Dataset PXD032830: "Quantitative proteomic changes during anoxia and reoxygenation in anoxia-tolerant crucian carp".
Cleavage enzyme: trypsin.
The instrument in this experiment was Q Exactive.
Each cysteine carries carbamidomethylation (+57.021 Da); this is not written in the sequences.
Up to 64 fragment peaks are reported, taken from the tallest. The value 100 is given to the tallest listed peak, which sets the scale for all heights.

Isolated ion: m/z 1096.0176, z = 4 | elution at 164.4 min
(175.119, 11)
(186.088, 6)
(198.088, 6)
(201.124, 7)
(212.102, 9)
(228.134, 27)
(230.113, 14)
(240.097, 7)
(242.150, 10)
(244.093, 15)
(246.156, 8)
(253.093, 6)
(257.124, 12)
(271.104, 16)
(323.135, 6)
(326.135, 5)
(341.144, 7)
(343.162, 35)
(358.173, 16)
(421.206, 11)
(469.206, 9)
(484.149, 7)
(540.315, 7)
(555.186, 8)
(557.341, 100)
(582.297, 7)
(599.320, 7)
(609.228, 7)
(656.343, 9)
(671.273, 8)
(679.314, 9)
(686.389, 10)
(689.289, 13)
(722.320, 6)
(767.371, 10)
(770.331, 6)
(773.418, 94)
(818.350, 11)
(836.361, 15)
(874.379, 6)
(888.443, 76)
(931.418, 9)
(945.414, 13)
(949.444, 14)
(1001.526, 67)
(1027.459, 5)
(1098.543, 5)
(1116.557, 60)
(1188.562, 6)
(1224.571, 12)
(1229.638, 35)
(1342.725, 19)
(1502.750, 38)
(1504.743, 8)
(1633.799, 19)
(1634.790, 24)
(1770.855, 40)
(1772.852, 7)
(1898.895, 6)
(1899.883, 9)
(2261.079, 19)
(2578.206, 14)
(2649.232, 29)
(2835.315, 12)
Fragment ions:
y1+ +R: 175.119
y2+ +A: 246.156
y5+ +PTI: 557.341
y6+ +E: 686.389
y7+ +S: 773.418
y8+ +D: 888.443
y9+ +I: 1001.526
y10+ +D: 1116.557
y11+ +L: 1229.638
y12+ +L: 1342.725
y13+ +C: 1502.750
y14+ +M: 1633.799
y15+ +H: 1770.855
y16+ +E: 1899.883
y19+ +TFL: 2261.079
y20++ +D: 1188.562
y22+ +MA: 2578.206
y23+ +A: 2649.232
b2+ +VQ: 228.134
b3+ +D: 343.162
b7+: 689.289
b8+ +F: 836.361
b9+ +I: 949.444
y5-NH3+: 540.315
y10-H2O+: 1098.543
b3-NH3+: 326.135
b8-H2O+: 818.350
internal NA: 186.088
internal QT-H2O: 212.102
internal QT: 230.113
internal IQ: 242.150
internal QD: 244.093
internal QQ: 257.124
internal QTQ: 358.173
y14+ isotope: 1634.790
Match: VQDMGSAFIQTQQLNAAMADTFLEHMCLLDIDSEPTIAR
Confidence: 0.99
Modifications: only the fixed ones
Molecular formula: C187H298N50O63S4
Monoisotopic mass: 4380.0535 Da
Precursor error: -2.8 ppm
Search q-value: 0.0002
Measured neutral mass: 4380.041 Da
Stretches of unproven order: V1-Q2, M4-A7, Q10-A16, M18-A19, T21-L23, P35-I37